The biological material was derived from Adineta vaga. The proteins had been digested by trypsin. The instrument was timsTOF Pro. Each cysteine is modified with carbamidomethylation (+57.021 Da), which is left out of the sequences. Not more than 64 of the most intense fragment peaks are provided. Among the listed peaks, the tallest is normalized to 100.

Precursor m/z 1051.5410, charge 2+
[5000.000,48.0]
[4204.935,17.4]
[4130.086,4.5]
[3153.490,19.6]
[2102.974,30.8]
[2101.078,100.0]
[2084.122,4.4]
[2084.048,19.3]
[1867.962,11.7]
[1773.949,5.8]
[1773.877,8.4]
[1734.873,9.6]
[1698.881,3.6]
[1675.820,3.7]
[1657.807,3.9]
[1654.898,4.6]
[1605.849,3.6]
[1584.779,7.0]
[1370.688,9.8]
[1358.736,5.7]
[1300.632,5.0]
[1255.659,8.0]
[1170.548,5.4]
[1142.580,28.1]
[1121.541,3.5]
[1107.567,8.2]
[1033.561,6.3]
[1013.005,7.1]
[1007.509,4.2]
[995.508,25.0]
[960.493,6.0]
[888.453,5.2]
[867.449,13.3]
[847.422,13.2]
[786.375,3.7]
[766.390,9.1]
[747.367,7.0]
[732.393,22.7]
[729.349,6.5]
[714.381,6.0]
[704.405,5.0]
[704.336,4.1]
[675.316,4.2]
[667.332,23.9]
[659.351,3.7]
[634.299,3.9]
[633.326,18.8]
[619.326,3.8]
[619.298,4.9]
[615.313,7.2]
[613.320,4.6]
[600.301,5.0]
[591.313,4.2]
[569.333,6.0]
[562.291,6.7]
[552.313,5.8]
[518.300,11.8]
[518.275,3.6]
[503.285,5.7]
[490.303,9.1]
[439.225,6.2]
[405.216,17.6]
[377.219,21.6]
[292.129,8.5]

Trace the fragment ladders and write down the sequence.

The neutral mass of the precursor (m/z 1051.5410, 2+) is 2101.067 Da.

Stepping through the y ions from the C-terminus, beginning from water plus a proton (19.018):
y ion 439.225: +420.207 = an unassigned stretch
y ion 552.313: +113.088 = L/I
y ion 667.332: +115.019 = D
y ion 766.390: +99.058 = V
y ion 867.449: +101.059 = T
y ion 995.508: +128.059 = Q
y ion 1142.580: +147.072 = F
y ion 1255.659: +113.079 = L/I
y ion 1370.688: +115.029 = D
y ion 1584.779: +214.091 = perhaps D + V (order unknown)
y ion 1867.962: +283.183 = an unassigned stretch
From: last y ion; to: whole peptide (MH+); difference: 234.11 = perhaps A + Y, or F + S, or H + P (order unknown)

The b series is read from the N-terminus and starts from a proton (1.007):
b ion 292.129: +291.122 = perhaps Q + Y (order unknown)
b ion 405.216: +113.087 = L/I
b ion 518.300: +113.084 = L/I
b ion 633.326: +115.026 = D
b ion 732.393: +99.067 = V
b ion 847.422: +115.029 = D
b ion 960.493: +113.071 = L/I
b ion 1107.567: +147.074 = F

From b 292.129, y 1867.962 and the neutral mass: 57.01 = G

From these steps alone: <gap 234.11>GLLDVDLFQTVDL<gap 420.207>. L stands for leucine or isoleucine, which have the same mass.

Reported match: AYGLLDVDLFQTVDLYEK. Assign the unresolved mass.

234.11 Da is AY, whose residues add up to 234.100.
420.207 Da is YEK, whose residues add up to 420.201.
Total: 2101.062 Da calculated, 2101.067 Da from the precursor.

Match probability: 99%
Labelled peaks: 292.129 -> b3; 377.219 -> a4; 405.216 -> b4; 439.225 -> y3; 490.303 -> a5; 518.300 -> b5; 552.313 -> y4; 615.313 -> b6-18; 619.326 -> y10-18^2+; 633.326 -> b6; 667.332 -> y5; 704.405 -> a7; 714.381 -> b7-18; 732.393 -> b7; 766.390 -> y6; 847.422 -> b8; 867.449 -> y7; 960.493 -> b9; 995.508 -> y8; 1007.509 -> y17-17^2+; 1107.567 -> b10; 1142.580 -> y9; 1255.659 -> y10; 1370.688 -> y11; 1584.779 -> y13; 1867.962 -> y16